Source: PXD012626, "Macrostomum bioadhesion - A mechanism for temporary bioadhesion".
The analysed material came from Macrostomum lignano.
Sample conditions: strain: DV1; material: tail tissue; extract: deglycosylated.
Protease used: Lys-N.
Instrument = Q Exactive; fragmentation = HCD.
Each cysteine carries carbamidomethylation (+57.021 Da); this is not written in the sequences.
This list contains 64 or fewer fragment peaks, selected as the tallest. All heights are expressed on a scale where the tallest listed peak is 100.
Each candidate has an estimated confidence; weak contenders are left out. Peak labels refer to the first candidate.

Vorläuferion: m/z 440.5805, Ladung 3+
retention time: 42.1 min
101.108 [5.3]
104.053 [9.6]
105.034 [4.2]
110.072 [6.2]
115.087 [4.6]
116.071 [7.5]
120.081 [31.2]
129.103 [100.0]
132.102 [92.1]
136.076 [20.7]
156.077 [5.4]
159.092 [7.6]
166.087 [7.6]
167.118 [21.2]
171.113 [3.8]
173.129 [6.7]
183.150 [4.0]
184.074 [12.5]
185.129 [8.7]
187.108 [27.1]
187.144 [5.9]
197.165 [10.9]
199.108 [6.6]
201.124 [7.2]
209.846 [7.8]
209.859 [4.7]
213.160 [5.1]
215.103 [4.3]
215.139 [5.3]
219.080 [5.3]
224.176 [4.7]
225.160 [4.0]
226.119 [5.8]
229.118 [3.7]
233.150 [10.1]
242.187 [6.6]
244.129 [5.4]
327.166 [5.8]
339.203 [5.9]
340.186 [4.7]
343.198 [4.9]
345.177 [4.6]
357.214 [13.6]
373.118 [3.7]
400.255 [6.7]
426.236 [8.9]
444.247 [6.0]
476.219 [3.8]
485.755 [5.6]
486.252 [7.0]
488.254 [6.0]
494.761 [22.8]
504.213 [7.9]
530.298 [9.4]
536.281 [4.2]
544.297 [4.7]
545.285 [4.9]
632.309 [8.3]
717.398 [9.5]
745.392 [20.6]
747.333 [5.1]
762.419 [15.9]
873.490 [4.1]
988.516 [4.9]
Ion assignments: 132.102 y1, 233.150 y2, 242.187 b2, 357.214 b3, 488.254 b4, 632.309 b6, 745.392 b7, 873.490 b8, 988.516 b9, 494.761 b9++, 544.297 b10++, 215.139 y2-H2O, 224.176 b2-H2O, 225.160 b2-NH3, 339.203 b3-H2O, 340.186 b3-NH3, 485.755 b9-H2O++, 486.252 b9-NH3++, 101.108 a1, 717.398 a7, 343.198 internal KDV, 444.247 internal KDVT, 104.053 imm M
Ranked matches:
1) KLDMSGLKDVTI (0.99)
Bond coverage: 9 of 11; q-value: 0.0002